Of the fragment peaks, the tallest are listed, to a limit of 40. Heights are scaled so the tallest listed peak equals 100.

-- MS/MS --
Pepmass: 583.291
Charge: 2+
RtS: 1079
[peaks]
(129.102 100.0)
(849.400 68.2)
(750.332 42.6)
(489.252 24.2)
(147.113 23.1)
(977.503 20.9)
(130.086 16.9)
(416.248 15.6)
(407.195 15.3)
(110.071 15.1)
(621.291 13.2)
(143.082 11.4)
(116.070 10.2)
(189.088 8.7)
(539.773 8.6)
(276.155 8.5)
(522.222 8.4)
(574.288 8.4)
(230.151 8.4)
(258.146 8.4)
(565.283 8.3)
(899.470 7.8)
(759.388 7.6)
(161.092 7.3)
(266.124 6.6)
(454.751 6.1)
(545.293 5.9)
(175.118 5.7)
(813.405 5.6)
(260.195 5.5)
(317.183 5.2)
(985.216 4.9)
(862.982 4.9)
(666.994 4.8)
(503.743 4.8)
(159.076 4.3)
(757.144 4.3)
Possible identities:
#1 STKVEVDMEK (99%)
Molecular formula: C48H84N12O19S; Share of listed intensity explained: 79%; Peptide ends: one end was not made by the enzyme
Annotation:
129.102 → y1-H2O
130.086 → y1-NH3
147.113 → y1
161.092 → a2
189.088 → b2
230.151 → TK internal
258.146 → y2-H2O
276.155 → y2
317.183 → b3
407.195 → y3
416.248 → b4
489.252 → y8(2+)
522.222 → y4
539.773 → y9(2+)
545.293 → b5
574.288 → precursor-H2O(2+)
621.291 → y5
750.332 → y6
759.388 → b7
849.400 → y7
977.503 → y8

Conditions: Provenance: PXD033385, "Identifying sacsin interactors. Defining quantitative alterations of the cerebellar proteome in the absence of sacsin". Species listed for the study: Homo sapiens and Mus musculus. Sample details: strain: C57BL/6; material: cerebellum; genotype: Sacs knockout; extract: whole tissue lysate (8 M urea); method: Orbitrap Exploris 480. Digestion protease: trypsin. Frag. method: HCD.